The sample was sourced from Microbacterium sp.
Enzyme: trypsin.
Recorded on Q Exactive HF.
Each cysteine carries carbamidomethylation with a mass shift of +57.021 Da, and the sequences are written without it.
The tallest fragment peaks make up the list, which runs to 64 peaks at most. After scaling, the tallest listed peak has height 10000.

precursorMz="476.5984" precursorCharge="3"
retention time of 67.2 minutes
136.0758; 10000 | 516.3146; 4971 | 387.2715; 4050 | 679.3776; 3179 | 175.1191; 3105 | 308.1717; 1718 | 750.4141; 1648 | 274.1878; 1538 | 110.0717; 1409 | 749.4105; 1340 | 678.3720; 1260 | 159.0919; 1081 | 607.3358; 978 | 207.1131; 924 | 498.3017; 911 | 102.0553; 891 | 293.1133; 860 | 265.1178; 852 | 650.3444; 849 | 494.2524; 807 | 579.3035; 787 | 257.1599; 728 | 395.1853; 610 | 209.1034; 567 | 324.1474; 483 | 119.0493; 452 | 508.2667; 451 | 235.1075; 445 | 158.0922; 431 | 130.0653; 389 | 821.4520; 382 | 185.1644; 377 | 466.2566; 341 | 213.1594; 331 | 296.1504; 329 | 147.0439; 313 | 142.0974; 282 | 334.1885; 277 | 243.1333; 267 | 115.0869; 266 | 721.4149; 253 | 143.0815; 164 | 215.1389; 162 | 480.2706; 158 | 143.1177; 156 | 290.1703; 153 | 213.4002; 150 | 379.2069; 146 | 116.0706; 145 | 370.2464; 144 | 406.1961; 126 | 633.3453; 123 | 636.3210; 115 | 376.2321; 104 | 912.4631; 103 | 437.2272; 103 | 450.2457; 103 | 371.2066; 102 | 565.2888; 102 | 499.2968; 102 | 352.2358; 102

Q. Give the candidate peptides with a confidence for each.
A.
  VAHWLAAYELVR	secure

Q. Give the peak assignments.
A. y1 at 175.1191, y2 at 274.1878, y3 at 387.2715, y4 at 516.3146, y5 at 679.3776, y6 at 750.4141, y7 at 821.4520, b3 at 308.1717, b4 at 494.2524, b5 at 607.3358, b6 at 678.3720, b7 at 749.4105, y1-NH3 at 158.0922, y2-NH3 at 257.1599, y3-NH3 at 370.2464, y4-H2O at 498.3017, a2 at 143.1177, a4 at 466.2566, a7 at 721.4149, int(AA-CO) at 115.0869, int(AA) at 143.0815, int(LV-CO) at 185.1644, int(AY-CO) at 207.1131, int(AH) at 209.1034, int(LV) at 213.1594, int(EL-CO) at 215.1389, int(AY) at 235.1075, int(EL) at 243.1333, int(YE-CO) at 265.1178, int(YE) at 293.1133, int(HW-CO) at 296.1504, int(HW) at 324.1474, int(WLA) at 371.2066, int(AHW) at 395.1853, int(YEL) at 406.1961, int(HWL) at 437.2272, int(AHWL) at 508.2667, E immonium at 102.0553, H immonium at 110.0717, Y immonium at 136.0758, W immonium at 159.0919

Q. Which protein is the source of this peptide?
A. DUF6421 family protein (NMQ05_14960, A0ACD4B4T4, Microbacterium maritypicum), residues 404 to 415; number of other genes with the same peptide: 3.

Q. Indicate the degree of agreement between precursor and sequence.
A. We calculate m/z 476.5980, so the error is +0.9 ppm.

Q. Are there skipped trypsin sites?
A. No site was missed.